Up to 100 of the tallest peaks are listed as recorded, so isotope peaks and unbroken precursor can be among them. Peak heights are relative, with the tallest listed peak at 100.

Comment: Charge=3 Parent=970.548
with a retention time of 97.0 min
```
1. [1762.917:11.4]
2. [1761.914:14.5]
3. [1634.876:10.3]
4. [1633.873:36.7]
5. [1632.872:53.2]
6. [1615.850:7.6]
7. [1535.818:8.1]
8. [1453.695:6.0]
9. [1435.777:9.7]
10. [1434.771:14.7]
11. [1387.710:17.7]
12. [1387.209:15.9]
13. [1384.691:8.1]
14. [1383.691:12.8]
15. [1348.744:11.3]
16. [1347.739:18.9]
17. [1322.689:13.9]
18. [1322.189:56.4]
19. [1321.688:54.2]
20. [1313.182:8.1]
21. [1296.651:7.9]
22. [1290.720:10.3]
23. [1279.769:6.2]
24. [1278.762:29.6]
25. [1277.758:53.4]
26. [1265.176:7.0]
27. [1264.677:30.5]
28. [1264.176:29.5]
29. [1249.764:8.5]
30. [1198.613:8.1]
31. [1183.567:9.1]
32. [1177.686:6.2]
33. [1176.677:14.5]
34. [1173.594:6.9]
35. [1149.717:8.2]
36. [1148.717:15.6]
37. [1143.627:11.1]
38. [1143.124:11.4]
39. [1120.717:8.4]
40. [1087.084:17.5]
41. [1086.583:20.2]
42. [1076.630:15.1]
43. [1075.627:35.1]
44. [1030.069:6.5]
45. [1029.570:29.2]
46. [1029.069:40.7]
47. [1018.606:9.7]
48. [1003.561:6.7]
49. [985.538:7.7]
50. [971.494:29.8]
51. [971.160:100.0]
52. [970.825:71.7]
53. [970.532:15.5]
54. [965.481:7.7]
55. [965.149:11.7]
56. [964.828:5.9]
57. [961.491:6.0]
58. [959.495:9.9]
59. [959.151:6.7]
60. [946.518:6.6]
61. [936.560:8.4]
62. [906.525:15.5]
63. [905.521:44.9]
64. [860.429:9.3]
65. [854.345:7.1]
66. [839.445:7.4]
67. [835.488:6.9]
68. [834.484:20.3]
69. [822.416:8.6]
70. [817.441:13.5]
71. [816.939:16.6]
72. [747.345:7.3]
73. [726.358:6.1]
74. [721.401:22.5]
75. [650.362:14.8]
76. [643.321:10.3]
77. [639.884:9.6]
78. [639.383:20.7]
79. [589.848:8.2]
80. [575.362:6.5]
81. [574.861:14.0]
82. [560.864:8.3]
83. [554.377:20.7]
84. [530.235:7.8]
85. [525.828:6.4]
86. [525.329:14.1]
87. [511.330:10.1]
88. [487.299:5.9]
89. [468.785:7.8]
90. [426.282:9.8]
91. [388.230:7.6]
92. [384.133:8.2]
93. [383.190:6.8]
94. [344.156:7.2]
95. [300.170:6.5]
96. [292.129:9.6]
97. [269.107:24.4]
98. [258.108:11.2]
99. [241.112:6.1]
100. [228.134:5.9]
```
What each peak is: 388.23 [y4], 487.30 [y5], 650.36 [y6], 721.40 [y7], 834.48 [y8], 905.52 [y9], 1018.61 [y10], 1075.63 [y11], 1176.68 [y12], 1290.72 [y13], 1347.74 [y14], 1434.77 [y15], 1535.82 [y16], 1632.87 [y17], 816.94 [y17^2], 1761.91 [y18], 426.28 [b4], 554.38 [b5], 936.56 [b9], 468.79 [b9^2], 525.33 [b10^2], 1148.72 [b11], 574.86 [b11^2], 1277.76 [b12], 639.38 [b12^2], 946.52 [b19^2], 300.17 [y3-NH3], 1615.85 [y17-NH3], 1120.72 [a11], 1249.76 [a12], 383.19 [internal-PGVE], 525.83 [b10^2 isotope], 575.36 [b11^2 isotope], 639.88 [b12^2 isotope], 817.44 [y17^2 isotope], 835.49 [y8 isotope], 906.53 [y9 isotope], 1076.63 [y11 isotope], 1149.72 [b11 isotope], 1177.69 [y12 isotope], 1278.76 [b12 isotope], 1279.77 [b12 2nd isotope], 1348.74 [y14 isotope], 1435.78 [y15 isotope], 1633.87 [y17 isotope], 1634.88 [y17 2nd isotope], 1762.92 [y18 isotope]
Proposed sequence: RGVLKPGVELVEPTSGNTGIALAYVAAAR (0.99)
PTMs: none
Elemental formula: C129H217N37O39
Matched intensity: 45%
Cleavages seen: 19 of 28
Residues the ladder does not order: R1-L4, P6-E9, A26-R29

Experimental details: Proteolysis: trypsin. The fragmentation method was HCD, and the measurements were made on Q Exactive HF.